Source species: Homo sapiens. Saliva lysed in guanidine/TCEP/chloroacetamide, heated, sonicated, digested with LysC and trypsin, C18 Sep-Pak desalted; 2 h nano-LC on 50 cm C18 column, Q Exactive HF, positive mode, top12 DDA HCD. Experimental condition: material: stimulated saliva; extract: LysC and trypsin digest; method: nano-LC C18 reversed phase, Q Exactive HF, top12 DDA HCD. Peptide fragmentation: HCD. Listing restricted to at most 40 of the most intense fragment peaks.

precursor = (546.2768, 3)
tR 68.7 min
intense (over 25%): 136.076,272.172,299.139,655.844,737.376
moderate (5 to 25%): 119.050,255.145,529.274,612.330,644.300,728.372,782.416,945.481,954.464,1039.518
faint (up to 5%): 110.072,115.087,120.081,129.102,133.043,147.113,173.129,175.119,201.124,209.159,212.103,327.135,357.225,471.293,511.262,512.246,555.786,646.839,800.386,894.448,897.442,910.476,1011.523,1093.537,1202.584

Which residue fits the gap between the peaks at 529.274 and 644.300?
gap=115.026; residue=aspartate (D); residue mass=115.027

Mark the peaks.
mz,ion
175.12,y1
272.17,y2
529.27,y4
644.30,y5
800.39,y7
897.44,y8
954.46,y9
555.79,y10++
612.33,y11++
655.84,y12++
737.38,y13++
327.14,b2
894.45,b8
255.15,y2-NH3
511.26,y4-H2O
512.25,y4-NH3
1093.54,y10-NH3
646.84,y12-H2O++
728.37,y13-H2O++
299.14,a2
173.13,internal SI-CO
201.12,internal SI
212.10,internal GPG
357.23,internal SIR
136.08,Imm-Y

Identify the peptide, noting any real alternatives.
YYSIRGPGVDQEPR
Confidence in the match: 99%

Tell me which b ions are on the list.
b2 and b8.

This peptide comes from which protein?
Desmocollin-2 (DSC2, Q02487), residues 170 to 183.